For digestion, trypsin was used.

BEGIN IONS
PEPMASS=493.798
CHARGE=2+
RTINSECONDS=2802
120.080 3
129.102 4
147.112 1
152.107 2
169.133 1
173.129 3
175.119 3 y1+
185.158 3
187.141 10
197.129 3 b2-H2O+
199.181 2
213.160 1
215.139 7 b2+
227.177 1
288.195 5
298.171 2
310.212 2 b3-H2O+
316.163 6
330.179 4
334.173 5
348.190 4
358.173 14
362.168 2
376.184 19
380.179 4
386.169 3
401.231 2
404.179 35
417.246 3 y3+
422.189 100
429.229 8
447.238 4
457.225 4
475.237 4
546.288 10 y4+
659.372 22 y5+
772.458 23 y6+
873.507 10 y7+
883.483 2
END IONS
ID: LTILELER (confidence 85%); none of these (confidence 15%)
PTMs: none
Molecular formula: C44H79N11O14
Matched intensity: 24%